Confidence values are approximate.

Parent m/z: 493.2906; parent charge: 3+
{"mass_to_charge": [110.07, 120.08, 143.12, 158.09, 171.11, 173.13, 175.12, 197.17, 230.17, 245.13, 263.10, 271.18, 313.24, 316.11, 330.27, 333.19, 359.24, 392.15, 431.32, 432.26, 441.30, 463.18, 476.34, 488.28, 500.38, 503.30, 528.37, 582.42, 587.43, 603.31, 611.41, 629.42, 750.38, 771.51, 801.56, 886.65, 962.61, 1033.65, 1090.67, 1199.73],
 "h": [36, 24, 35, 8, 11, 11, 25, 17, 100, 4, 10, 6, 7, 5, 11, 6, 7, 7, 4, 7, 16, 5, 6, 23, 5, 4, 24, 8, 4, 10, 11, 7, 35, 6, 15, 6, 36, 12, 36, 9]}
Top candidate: GLK[+229.1629]TVFDEAIR
Match confidence: very strong, 99%
Also possible: nothing close
PTMs: a TMT 6/10/11-plex tag on K3 | Elemental formula: C64[13C]4H113N16[15N]O19 | Error: -0.2 ppm | Matched intensity: 56% | Cleavages seen: 8 of 10 | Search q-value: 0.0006 | Precursor neutral mass: 1476.850 Da | Residues whose order the peaks leave open: G1-L2, A9-I10
Peak identities:
- 120.08: imm F
- 143.12: a2
- 158.09: y1-NH3
- 171.11: b2
- 175.12: y1
- 230.17: tag ion
- 271.18: y2-NH3
- 316.11: int DEA
- 359.24: y3
- 392.15: int FDE
- 463.18: int FDEA
- 488.28: y4
- 500.38: a3
- 528.37: b3
- 603.31: y5
- 611.41: b4-H2O
- 629.42: b4
- 750.38: y6

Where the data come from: The biological source of the sample is Homo sapiens. The sample: strain: iPSC line with NKX2-1 GFP and SFTPC tdTomato reporters; material: iPSC-derived alveolar epithelial type 2 cells; genotype: doxycycline-inducible KRAS G12D in AAVS1; extract: whole proteome; tmt mix: doxycycline vs vehicle. Protease used: trypsin. MS/MS acquired on Q Exactive HF-X. Charge deconvolution was applied to those fragments whose charge was readable.